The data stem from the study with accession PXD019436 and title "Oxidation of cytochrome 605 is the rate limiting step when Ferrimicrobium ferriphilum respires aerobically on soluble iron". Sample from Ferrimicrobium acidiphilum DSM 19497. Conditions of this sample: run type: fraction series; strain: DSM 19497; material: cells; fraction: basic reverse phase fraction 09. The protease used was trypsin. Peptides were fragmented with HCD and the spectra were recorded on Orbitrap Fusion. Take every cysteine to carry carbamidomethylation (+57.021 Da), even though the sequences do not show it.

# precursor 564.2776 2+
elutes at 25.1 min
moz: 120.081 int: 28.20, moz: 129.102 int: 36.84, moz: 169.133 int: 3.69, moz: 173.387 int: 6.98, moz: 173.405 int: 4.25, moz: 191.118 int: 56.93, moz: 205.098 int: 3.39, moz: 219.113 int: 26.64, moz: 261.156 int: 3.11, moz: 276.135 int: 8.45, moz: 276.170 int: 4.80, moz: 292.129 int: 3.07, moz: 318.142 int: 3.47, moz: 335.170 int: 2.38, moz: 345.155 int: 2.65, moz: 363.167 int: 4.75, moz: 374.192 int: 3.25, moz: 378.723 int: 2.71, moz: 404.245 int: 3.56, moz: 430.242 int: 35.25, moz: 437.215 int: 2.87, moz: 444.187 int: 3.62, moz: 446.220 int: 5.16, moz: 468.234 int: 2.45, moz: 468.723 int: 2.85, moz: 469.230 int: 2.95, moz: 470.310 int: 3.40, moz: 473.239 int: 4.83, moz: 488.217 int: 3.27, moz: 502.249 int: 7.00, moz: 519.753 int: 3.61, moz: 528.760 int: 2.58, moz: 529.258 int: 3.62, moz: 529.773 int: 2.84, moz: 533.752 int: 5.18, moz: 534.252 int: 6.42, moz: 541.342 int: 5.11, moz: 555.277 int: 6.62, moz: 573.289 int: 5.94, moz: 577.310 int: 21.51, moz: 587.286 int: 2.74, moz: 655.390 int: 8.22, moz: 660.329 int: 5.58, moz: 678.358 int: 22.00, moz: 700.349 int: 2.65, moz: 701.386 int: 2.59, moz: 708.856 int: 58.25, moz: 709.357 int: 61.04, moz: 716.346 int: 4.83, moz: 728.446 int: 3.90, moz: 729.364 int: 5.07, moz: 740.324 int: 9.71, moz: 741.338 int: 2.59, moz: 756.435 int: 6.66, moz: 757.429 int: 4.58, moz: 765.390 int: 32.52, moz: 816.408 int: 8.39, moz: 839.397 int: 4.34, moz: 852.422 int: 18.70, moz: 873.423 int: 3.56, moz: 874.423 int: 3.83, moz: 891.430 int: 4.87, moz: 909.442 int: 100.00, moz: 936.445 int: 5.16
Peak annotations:
430.242 → y(4)
577.310 → y(5) +F
678.358 → y(6) +T
765.390 → y(7) +S
852.422 → y(8) +S
909.442 → y(9) +G
528.760 → y(10)^2 +F
219.113 → b(2) +AF
276.135 → b(3) +G
363.167 → b(4) +S
374.192 → y(7)-H2O^2
891.430 → y(9)-H2O
446.220 → y(9)-H2O^2
519.753 → y(10)-H2O^2
345.155 → b(4)-H2O
191.118 → a(2)
335.170 → a(4)
555.277 → precursor-H2O^2
205.098 → int. FG
292.129 → int. FGS
120.081 → imm F
Candidate sequences:
* AFGSSTFPASR | firm, 99%
Modified residues: none | Calculated mass: 1126.5407 Da | Precursor error: -0.1 ppm | Share of listed intensity explained: 54% | Cleavages seen: 7 of 10 | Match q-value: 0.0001 | Source protein: General stress protein 69 (yhdN2, A0A0D8FV13) | Protein positions: 154-164 | Protein's organism: Ferrimicrobium acidiphilum | Observed mass: 1126.541 Da | Order not fixed by the main ion series: P8-R11